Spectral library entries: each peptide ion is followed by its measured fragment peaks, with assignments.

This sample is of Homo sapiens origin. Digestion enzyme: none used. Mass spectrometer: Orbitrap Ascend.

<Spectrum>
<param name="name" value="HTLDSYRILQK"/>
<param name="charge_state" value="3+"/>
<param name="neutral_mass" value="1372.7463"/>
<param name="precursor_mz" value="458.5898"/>
<mzs>1373.754 1355.745 1338.717 1245.671 1236.696 1227.649 1210.623 1209.641 1199.656 1181.642 1135.649 1116.621 1099.592 1090.591 1081.579 1071.593 1053.582 1022.564 990.532 989.546 986.506 972.524 968.502 962.535 907.537 876.462 873.423 861.484 855.411 849.449 816.461 784.440 761.432 755.200 715.415 713.403 634.330 626.363 549.808 511.788 479.761 467.225 449.211 443.649 389.168 345.146 341.219 327.088 277.155 258.145 249.160 240.134 239.114 197.129 187.145 173.129 166.098 147.113 136.076 132.102 130.086 129.102 120.081 110.071</mzs>
<intensities>100.00 75.68 7.86 9.30 26.46 32.30 6.11 24.98 2.98 6.32 14.79 4.90 26.73 11.16 21.29 6.88 7.51 13.72 4.34 5.02 13.98 3.32 5.65 8.17 22.30 3.22 11.24 4.76 9.93 3.64 5.85 4.05 4.49 5.34 8.70 5.45 8.45 3.02 4.21 2.85 3.79 5.33 3.73 3.47 5.33 6.30 8.94 2.97 10.23 5.12 49.68 6.84 16.39 3.22 8.93 4.86 3.18 9.36 24.95 4.13 11.88 24.58 5.56 41.09</intensities>
<label>"prec" "" "" "" "y10" "b10" "b10-NH3" "b10-H2O" "a10" "" "y9" "" "b9" "" "b9-H2O" "a9" "" "y8" "" "" "b8" "" "b8-H2O" "" "y7" "" "b7" "" "b7-H2O" "" "" "" "" "" "" "" "" "" "" "y8 2+" "" "b4" "b4-H2O" "" "" "" "" "" "" "y2-NH3" "" "" "b2" "" "" "" "" "y1" "imm(Y)" "" "y1-NH3" "y1-H2O" "" "imm(H)"</label>
</Spectrum>
Certainty: almost certain, 99%

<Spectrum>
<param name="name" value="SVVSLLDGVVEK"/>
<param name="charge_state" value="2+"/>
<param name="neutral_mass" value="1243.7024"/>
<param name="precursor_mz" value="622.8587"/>
<mzs>1244.625 1058.612 959.542 917.492 872.512 841.515 759.425 703.359 646.340 531.315 407.581 375.224 373.209 369.213 355.198 331.173 286.177 283.174 282.182 266.162 240.136 239.149 229.155 229.120 227.175 199.097 195.123 187.108 182.081 177.113 173.129 165.055 159.113 155.070 147.113 144.525 144.513 144.506 141.756 136.076 133.086 130.716 129.102 120.349 120.081 116.814 113.702 111.044 110.072</mzs>
<intensities>71.73 70.95 100.00 8.79 21.47 7.17 52.10 7.90 26.88 14.42 5.88 7.98 5.73 6.88 7.04 5.59 11.76 7.53 8.04 4.76 5.20 8.99 9.80 6.68 5.50 6.15 8.72 25.10 9.34 4.98 11.44 9.70 71.09 7.33 5.74 4.64 4.26 3.74 4.01 22.01 26.00 4.45 6.95 3.40 29.71 3.75 4.10 8.76 4.99</intensities>
<label>"" "y10" "y9" "" "y8" "" "y7" "" "y6" "y5" "" "y3" "b4" "" "b4-H2O" "" "b3" "" "" "" "" "" "" "internal LD" "internal LL" "" "" "b2" "" "" "" "" "a2" "" "y1" "" "" "" "" "" "" "" "y1-H2O" "" "" "" "" "" ""</label>
</Spectrum>
Certainty: almost certain, 99%

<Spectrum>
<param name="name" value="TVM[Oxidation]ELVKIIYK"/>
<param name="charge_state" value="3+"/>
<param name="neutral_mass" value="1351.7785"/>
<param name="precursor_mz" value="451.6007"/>
<mzs>1352.791 1251.740 1187.740 1152.670 1088.672 1029.415 1027.657 1005.638 987.622 942.573 930.533 876.591 843.505 833.584 779.506 771.421 770.432 763.507 730.417 716.399 664.440 656.388 585.352 584.287 558.830 536.828 536.346 518.334 489.238 445.930 438.799 433.182 423.261 415.172 415.129 390.170 355.271 327.671 326.172 310.177 305.092 292.165 277.085 259.075 257.197 257.071 249.091 247.111 213.087 201.124 185.092 183.113 173.129 166.086 159.112 155.118 147.113 136.076 133.086 132.102 130.086 128.107 123.081 120.081</mzs>
<intensities>6.14 37.26 10.30 100.00 38.09 1.72 12.70 12.76 3.11 3.53 2.47 14.56 6.18 1.76 2.53 7.84 3.98 16.32 5.16 1.88 11.68 3.60 4.83 2.11 2.36 2.71 7.69 2.15 3.63 2.35 2.69 3.94 7.58 2.47 2.80 9.35 1.77 1.74 3.02 14.84 2.19 2.20 7.91 3.16 19.07 2.50 3.13 2.07 1.76 4.93 2.14 2.23 64.50 3.70 2.03 5.37 6.99 7.75 3.52 3.21 8.09 3.06 1.81 5.83</intensities>
<label>"prec" "y10" "y10-CH4SO" "y9" "y9-CH4SO" "" "" "y8" "y8-H2O" "" "b8" "y7" "" "" "" "" "" "y6" "" "" "y5" "" "" "" "" "" "y4" "y4-H2O" "internal VM[Oxidation]EL" "prec-NH3 3+" "y7 2+" "" "y3" "" "" "internal M[Oxidation]EL" "internal KII" "" "" "y2" "" "y2-H2O" "internal M[Oxidation]E" "internal M[Oxidation]E-H2O" "" "" "internal M[Oxidation]E-CO" "internal VM[Oxidation]" "" "b2" "" "b2-H2O" "a2" "" "" "" "y1" "imm(Y)" "" "" "y1-NH3" "" "" ""</label>
</Spectrum>
Certainty: almost certain, 99%

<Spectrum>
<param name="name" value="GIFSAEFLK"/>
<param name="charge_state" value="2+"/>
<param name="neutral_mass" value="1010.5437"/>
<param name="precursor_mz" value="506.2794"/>
<mzs>919.956 909.448 909.236 881.417 841.540 841.447 825.556 799.504 799.420 785.455 752.373 717.400 712.476 704.362 694.441 694.376 686.422 668.326 650.322 611.424 607.345 539.283 536.311 471.200 435.188 421.730 421.227 411.223 407.267 395.187 371.192 340.187 306.217 260.197 243.135 235.109 233.166 229.156 227.104 215.140 214.119 213.160 207.114 197.128 187.145 187.109 186.124 185.165 184.133 173.129 169.098 166.087 159.113 147.113 143.118 141.103 137.059 136.076 135.034 133.086 132.102 130.087 129.103 120.081</mzs>
<intensities>3.16 2.84 2.82 9.17 5.27 100.00 31.25 47.19 8.26 5.10 6.21 3.22 12.72 2.95 2.88 61.28 28.32 6.32 3.67 30.15 26.12 5.10 4.84 2.71 8.04 6.00 4.84 4.92 6.71 2.95 2.43 6.35 3.48 4.67 13.02 7.10 2.87 2.64 5.36 2.92 4.93 3.04 5.86 3.68 2.51 6.63 17.98 15.00 2.53 4.21 4.19 3.07 19.95 3.46 53.22 3.27 3.95 8.40 3.60 5.29 11.00 3.22 6.05 61.47</intensities>
<label>"" "" "" "" "" "y7" "" "" "" "" "" "" "" "" "" "y6" "" "" "" "" "y5" "" "y4" "" "internal FSAE" "" "y7 2+" "" "y3" "" "" "" "" "y2" "" "internal FS" "" "" "" "" "" "" "internal FS-CO" "" "" "" "" "" "" "" "" "" "" "y1" "a2" "" "" "" "" "" "" "y1-NH3" "y1-H2O" "imm(F)"</label>
</Spectrum>
Certainty: almost certain, 99%

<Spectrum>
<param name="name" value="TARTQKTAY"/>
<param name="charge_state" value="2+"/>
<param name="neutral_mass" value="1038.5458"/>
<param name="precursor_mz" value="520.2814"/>
<mzs>1039.554 1021.543 995.531 993.552 876.492 858.476 840.469 830.490 814.452 812.474 787.444 769.431 751.423 725.405 690.946 686.395 683.027 669.375 599.117 575.327 563.096 558.300 416.038 344.977 329.194 299.062 281.052 253.118 221.084 182.082 173.092 149.045 145.097 136.076 129.102</mzs>
<intensities>100.00 6.35 2.73 2.80 5.83 17.25 8.27 4.39 1.80 1.35 14.18 7.60 5.39 7.90 1.96 17.71 1.36 1.22 3.41 4.27 9.75 4.34 5.04 1.04 1.01 2.28 7.66 3.62 1.12 3.80 2.08 3.27 3.44 1.64 1.24</intensities>
<label>"prec" "" "" "" "" "b8" "b8-H2O" "a8" "" "" "b7" "b7-H2O" "" "" "" "b6" "" "b6-NH3" "" "" "" "b5" "" "" "b3" "" "" "y2" "" "y1" "b2" "" "a2" "imm(Y)" ""</label>
</Spectrum>
Certainty: almost certain, 99%